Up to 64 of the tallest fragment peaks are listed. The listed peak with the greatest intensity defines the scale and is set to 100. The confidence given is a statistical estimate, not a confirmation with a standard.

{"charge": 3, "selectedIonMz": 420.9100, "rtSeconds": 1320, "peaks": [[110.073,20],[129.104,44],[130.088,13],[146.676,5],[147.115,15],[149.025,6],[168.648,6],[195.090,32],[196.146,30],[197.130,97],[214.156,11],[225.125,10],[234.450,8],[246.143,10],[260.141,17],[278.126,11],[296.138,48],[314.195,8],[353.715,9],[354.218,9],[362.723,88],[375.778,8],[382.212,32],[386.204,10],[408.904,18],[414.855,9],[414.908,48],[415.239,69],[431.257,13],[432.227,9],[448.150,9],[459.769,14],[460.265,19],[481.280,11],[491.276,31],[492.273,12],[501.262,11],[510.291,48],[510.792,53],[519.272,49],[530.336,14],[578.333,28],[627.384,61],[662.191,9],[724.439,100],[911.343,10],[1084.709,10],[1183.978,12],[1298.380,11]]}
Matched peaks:
mz,ion
147.115,y1 +K
530.336,y5
627.384,y6 +P
314.195,y6++
724.439,y7 +P
362.723,y7++
431.257,y8++ +H
459.769,y9++ +G
510.291,y10++ +T
129.104,y1-H2O
130.088,y1-NH3
353.715,y7-H2O++
354.218,y7-NH3++
225.125,b2-NH3
382.212,b4-H2O
519.272,b5-H2O
260.141,b5-H2O++
386.204,b8-NH3++
214.156,a2
414.908,precursor-H2O+++
415.239,precursor-NH3+++
195.090,internal GH
278.126,internal TGH-H2O
296.138,internal TGH
481.280,internal PGPTK
578.333,internal PPGPTK
110.073,imm(H)
510.792,y10++ 13C
Proposed peptide: QLTGHPPGPTKK (prob. 99%)
Chemical formula: C56H93N17O16 | Cleavages seen: 7 of 11 | Species: Homo sapiens | Neutral mass: 1259.708 Da | Stretches of unproven order: Q1-L2, G8-K11

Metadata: Taxonomy: Homo sapiens. The fragments were produced by HCD.